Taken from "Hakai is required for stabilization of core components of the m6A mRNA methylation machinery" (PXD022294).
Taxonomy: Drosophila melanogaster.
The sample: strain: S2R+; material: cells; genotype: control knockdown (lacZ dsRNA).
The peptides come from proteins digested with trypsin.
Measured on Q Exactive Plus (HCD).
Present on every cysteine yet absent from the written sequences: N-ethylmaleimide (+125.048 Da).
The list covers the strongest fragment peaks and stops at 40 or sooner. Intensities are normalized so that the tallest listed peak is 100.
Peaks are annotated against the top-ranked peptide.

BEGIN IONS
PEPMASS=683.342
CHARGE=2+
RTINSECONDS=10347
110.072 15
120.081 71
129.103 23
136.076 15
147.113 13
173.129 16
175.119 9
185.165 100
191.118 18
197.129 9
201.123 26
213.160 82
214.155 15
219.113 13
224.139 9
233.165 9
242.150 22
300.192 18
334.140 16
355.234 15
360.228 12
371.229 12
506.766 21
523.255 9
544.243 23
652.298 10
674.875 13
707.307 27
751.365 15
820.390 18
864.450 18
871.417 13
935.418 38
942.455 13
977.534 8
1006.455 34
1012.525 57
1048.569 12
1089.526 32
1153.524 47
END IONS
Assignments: 147.11 = y_1 +K | 544.24 = y_4 +SM(+15.99)Y | 707.31 = y_5 +Y | 820.39 = y_6 +L | 935.42 = y_7 +D | 1006.46 = y_8 +A | 1153.52 = y_9 +F | 213.16 = b_2 +VL | 360.23 = b_3 +F | 129.10 = y_1-H2O | 871.42 = y_7-CH4SO | 942.46 = y_8-CH4SO | 1089.53 = y_9-CH4SO | 185.17 = a_2 | 191.12 = int. FA-CO | 219.11 = int. FA | 334.14 = int. FAD | 120.08 = Imm-F | 136.08 = Imm-Y
Rank 1: VLFADLYSM(+15.99)YK - 0.99
Mods: oxidation on M9; Molecular formula: C65H96N12O18S; Theoretical neutral mass: 1364.6686 Da; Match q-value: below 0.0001; Protein: Myosin heavy chain 95F (jar, Q01989); Location: 704-714; Protein's organism: Drosophila melanogaster; Observed mass: 1364.669 Da; Residues the ladder does not order: V1-L2, S8-Y10